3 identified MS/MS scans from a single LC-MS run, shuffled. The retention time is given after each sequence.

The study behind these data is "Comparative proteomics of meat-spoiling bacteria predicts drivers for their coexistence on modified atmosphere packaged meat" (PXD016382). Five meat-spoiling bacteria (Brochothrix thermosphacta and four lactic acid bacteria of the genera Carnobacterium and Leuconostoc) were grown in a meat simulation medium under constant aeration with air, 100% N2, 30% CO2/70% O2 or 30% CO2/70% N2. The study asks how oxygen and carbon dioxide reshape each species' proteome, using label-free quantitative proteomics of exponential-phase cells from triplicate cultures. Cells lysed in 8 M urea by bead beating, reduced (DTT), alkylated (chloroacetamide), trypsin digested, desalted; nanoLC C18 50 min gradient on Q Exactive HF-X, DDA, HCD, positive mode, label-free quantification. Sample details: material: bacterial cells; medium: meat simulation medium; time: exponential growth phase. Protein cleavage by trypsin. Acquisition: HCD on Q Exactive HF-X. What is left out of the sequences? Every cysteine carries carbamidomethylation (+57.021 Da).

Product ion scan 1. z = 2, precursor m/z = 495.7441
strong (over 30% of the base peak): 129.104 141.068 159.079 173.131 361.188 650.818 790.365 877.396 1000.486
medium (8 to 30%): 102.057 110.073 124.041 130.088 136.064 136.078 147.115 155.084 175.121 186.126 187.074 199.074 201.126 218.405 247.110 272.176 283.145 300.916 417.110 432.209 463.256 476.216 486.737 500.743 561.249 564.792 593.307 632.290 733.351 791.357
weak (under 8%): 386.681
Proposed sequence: ISGTAECPR
Match confidence: very strong, 99%
Fragment matches: 102.057: E immonium; 173.131: a2; 175.121: y1; 201.126: b2; 272.176: y2; 386.681: y7-H2O^2; 432.209: y3; 486.737: precursor-H2O^2; 561.249: y4; 632.290: y5; 790.365: y7; 877.396: y8
Eluted at 24.8 min

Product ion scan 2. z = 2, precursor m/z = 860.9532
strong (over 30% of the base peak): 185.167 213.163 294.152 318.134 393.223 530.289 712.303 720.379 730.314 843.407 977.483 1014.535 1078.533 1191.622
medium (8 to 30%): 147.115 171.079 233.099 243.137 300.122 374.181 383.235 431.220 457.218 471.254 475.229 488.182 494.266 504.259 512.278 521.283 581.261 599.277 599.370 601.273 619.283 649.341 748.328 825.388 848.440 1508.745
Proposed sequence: VISTEITEQAQQVM[Oxidation]K
Match confidence: very strong, 99%
Fragment matches: 147.115: y1; 185.167: a2; 213.163: b2; 243.137: EI internal; 294.152: y2; 300.122: STE-H2O internal; 318.134: STE internal; 383.235: b4-H2O; 393.223: y3; 431.220: ISTE internal; 504.259: y4-NH3; 512.278: b5-H2O; 521.283: y4; 530.289: b5; 649.341: y5; 720.379: y6; 848.440: y7; 977.483: y8; 1014.535: y9-CH4SO; 1078.533: y9; 1191.622: y10; 1508.745: y13
Eluted at 41.2 min

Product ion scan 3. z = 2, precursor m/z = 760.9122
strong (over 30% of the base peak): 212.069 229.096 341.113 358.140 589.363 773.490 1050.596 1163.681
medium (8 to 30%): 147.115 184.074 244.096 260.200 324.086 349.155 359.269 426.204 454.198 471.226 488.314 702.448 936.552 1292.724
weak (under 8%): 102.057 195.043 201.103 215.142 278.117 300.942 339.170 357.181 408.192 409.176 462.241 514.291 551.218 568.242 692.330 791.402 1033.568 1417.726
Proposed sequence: NNEINYAITEVLK
Match confidence: very strong, 99%
Fragment matches: 102.057: E immonium; 147.115: y1; 201.103: a2; 212.069: b2-NH3; 215.142: IT internal; 229.096: b2; 244.096: NE internal; 260.200: y2; 278.117: NY internal; 339.170: NEI-H2O internal; 341.113: b3-NH3; 349.155: NYA internal; 357.181: NEI internal; 358.140: b3; 359.269: y3; 454.198: b4-NH3; 462.241: INYA internal; 471.226: b4; 488.314: y4; 568.242: b5-NH3; 589.363: y5; 702.448: y6; 773.490: y7; 936.552: y8; 1033.568: y9-NH3; 1050.596: y9; 1163.681: y10; 1292.724: y11
Eluted at 57.1 min